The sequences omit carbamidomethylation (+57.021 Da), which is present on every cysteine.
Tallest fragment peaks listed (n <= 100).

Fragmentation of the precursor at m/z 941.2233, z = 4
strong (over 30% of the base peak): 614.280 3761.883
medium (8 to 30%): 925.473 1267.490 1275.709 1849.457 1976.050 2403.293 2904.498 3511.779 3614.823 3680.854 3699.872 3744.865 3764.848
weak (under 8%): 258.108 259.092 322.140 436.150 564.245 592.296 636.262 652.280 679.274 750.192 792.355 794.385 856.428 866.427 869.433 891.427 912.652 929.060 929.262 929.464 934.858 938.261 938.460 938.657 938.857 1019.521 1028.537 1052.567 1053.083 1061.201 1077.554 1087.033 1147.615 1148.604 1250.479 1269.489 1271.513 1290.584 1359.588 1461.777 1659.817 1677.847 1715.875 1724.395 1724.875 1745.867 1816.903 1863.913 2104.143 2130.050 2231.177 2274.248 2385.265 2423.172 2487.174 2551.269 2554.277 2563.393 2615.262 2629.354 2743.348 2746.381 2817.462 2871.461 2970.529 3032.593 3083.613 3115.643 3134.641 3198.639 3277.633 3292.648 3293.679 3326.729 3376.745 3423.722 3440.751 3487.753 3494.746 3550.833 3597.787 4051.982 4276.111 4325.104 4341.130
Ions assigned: {"436.15": "y(3)+", "564.25": "y(4)+", "679.27": "y(5)+", "792.36": "y(6)+", "891.43": "y(7)+", "1019.52": "y(8)+", "1147.62": "y(9)+", "1275.71": "y(10)+", "1461.78": "y(12)+", "1677.85": "y(14)+", "1976.05": "y(17)+", "2104.14": "y(18)+", "1052.57": "y(18)++", "2274.25": "y(20)+", "2403.29": "y(21)+", "2817.46": "y(25)+", "2904.50": "y(26)+", "3032.59": "y(27)+", "3293.68": "y(29)+", "3440.75": "y(30)+", "3511.78": "y(31)+", "322.14": "b(3)+", "1359.59": "b(12)+", "2487.17": "b(23)+", "2615.26": "b(24)+", "2743.35": "b(25)+", "2871.46": "b(26)+", "2970.53": "b(27)+", "3083.61": "b(28)+", "1028.54": "b(28)+++", "3198.64": "b(29)+", "3326.73": "b(30)+", "3614.82": "b(32)+", "258.11": "y(2)-H2O+", "259.09": "y(2)-NH3+", "2385.27": "y(21)-H2O+", "2629.35": "y(23)-H2O+", "3115.64": "y(28)-CH4SO+", "3376.75": "y(30)-CH4SO+", "3423.72": "y(30)-NH3+", "3494.75": "y(31)-NH3+", "794.39": "b(7)-CH4SO+", "2423.17": "b(23)-CH4SO+", "2551.27": "b(24)-CH4SO+", "3134.64": "b(29)-CH4SO+", "3550.83": "b(32)-CH4SO+", "3597.79": "b(32)-NH3+", "3761.88": "parent+"}
Peptide candidates:
1) SYAFNM[Oxidation]KSAVEDEGLKGKISEADKKKVLDKCQE (confident)
PTMs: oxidation on M6
Elemental formula: C161H265N43O56S2
Intensity explained: 54%
Bonds covered: 21 of 32
From protein: Heat shock 70 kDa protein 1A (HSPA1A, P0DMV8)
Taxon: Homo sapiens
Measured neutral mass: 3760.864 Da

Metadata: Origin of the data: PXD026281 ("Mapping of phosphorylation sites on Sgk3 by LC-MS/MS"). The sample was taken from Homo sapiens. Sample conditions: strain: HEK 293T cells (expression host); material: purified recombinant Sgk3 protein; extract: GluC digest. Enzymatic digestion was performed using Glu-C. Which instrument? Q Exactive. Charge deconvolution was applied to those fragments whose charge was readable.